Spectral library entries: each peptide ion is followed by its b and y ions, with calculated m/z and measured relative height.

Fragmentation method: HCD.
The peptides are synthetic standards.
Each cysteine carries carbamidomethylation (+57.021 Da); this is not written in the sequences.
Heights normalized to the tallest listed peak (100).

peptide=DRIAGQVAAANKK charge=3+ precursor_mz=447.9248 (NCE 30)
811.442 <4> [b8]
740.405 <20> [b7]
701.430 <12> [y7]
641.337 <100> [b6]
602.362 <71> [y6]
531.325 <63> [y5]
513.278 <17> [b5]
460.288 <23> [y4]
456.257 <18> [b4]
389.251 <6> [y3]
385.219 <7> [b3]
370.706 <5> [b7²⁺]
351.219 <2> [y7²⁺]
321.172 <13> [b6²⁺]
301.685 <14> [y6²⁺]
275.208 <15> [y2]
272.135 <3> [b2]
266.166 <5> [y5²⁺]
147.113 <26> [y1]

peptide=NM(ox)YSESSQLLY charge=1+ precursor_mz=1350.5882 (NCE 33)
943.346 <6> [b8]
728.256 <8> [b6]
641.224 <12> [b5]
512.181 <20> [b4]
425.149 <38> [b3]
262.086 <100> [b2]

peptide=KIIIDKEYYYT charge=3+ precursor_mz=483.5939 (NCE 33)
1166.646 <2> [b9]
1003.582 <5> [b8]
840.519 <4> [b7]
711.476 <3> [b6]
604.298 <3> [y9²⁺]
583.826 <3> [b9²⁺]
583.381 <9> [b5]
502.295 <10> [b8²⁺]
491.214 <1> [y7²⁺]
468.354 <10> [b4]
420.763 <2> [b7²⁺]
355.270 <19> [b3]
283.129 <13> [y2]
242.186 <12> [b2]
120.066 <100> [y1]